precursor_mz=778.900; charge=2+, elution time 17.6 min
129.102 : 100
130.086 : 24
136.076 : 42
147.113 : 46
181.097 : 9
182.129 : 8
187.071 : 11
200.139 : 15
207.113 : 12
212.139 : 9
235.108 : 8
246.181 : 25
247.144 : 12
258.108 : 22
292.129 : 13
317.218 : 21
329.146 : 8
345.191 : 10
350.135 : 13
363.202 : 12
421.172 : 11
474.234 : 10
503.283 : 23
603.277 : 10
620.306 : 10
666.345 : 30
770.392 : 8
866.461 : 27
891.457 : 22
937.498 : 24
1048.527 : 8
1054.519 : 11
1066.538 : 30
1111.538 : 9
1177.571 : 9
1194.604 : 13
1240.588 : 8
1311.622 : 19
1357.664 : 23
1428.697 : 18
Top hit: KAYQEASIYGEAVK
Conf.: 0.99
Next best: none found
Formula: C70H109N17O23; Monoisotopic mass: 1555.7882 Da; Share of listed intensity explained: 96%; Cleavages seen: 12 of 13; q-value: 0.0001; Protein's organism: Roseburia intestinalis; Measured neutral mass: 1555.785 Da; Residues the ladder does not order: S7-I8
Fragment ions:
129.102  y1-H2O
147.113  y1
136.076  immonium Y
666.345  y6
1066.538  y10
866.461  y8
246.181  y2
937.498  y9
130.086  y1-NH3
1357.664  y12
503.283  y5
258.108  int(QE)
891.457  b8
317.218  y3
1311.622  b12
1428.697  y13
200.139  b2
350.135  int(YGE)
1194.604  y11
292.129  int(YQ)
207.113  int(AY-CO)
363.202  b3
421.172  int(YQE)
1054.519  b9
187.071  int(GE)
603.277  b5-NH3
345.191  b3-H2O
620.306  b5
474.234  b4-NH3
1177.571  y11-NH3
1111.538  b10
182.129  b2-H2O
235.108  int(AY)
770.392  p-NH3(2+)
1240.588  b11
329.146  int(QEA)
1048.527  y10-H2O

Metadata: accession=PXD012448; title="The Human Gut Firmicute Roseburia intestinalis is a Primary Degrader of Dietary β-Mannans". Organism of origin: Roseburia intestinalis L1-82. Recorded for this sample: strain: L1-82; genome: PRJNA30005; medium: YCFA with 0.5% glucose; time: mid-exponential phase. Protein digestion was performed with trypsin. Instrument: Q Exactive (fragmentation by HCD).